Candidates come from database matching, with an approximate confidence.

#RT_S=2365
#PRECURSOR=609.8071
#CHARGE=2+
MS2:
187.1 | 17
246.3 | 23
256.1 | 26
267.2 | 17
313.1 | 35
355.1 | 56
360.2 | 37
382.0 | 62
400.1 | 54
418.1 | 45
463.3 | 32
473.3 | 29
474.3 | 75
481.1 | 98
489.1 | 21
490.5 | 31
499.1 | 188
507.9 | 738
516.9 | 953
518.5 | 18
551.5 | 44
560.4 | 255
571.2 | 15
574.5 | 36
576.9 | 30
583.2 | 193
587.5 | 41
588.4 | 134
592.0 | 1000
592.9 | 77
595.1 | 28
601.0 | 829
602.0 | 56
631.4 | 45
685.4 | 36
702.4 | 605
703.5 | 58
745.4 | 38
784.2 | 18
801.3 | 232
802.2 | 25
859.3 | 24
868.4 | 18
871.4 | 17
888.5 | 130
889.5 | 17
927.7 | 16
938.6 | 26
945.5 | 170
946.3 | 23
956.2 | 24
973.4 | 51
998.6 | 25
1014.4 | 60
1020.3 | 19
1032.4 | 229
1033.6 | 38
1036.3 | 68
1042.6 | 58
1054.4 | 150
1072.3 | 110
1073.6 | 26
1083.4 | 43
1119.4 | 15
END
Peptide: VSSGSVNNNNVK (99%)
Modifications: none
Calculated monoisotopic mass: 1217.6000 Da
Cleavages seen: 11 of 11
Protein's organism: Trichonephila clavipes
Identified fragments: 516.9 y10++, 601.0 precursor-H2O++, 507.9 y10-H2O++, 702.4 y6, 560.4 y11++, 801.3 y7, 1032.4 y10, 499.1 b6-H2O, 945.5 y9, 1054.4 b11-H2O, 588.4 y5, 888.5 y8, 1072.3 b11, 474.3 y4, 1014.4 y10-H2O, 703.5 y6 M+1, 400.1 b5-H2O, 973.4 b10, 418.1 b5, 631.4 b7, 1033.6 y10 M+1, 745.4 b8, 360.2 y3, 685.4 y6-NH3, 313.1 b4-H2O, 473.3 y9++, 256.1 b3-H2O, 802.2 y7 M+1, 859.3 b9, 946.3 y9 M+1, 187.1 b2, 889.5 y8 M+1

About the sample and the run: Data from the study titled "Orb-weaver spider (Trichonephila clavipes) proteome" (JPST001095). Species: Trichonephila clavipes. Experimental condition: material: dragline silk. Enzymatic digestion was performed using trypsin. Data acquired on LTQ Orbitrap. The fragment scans are low resolution (about ±0.5 m/z).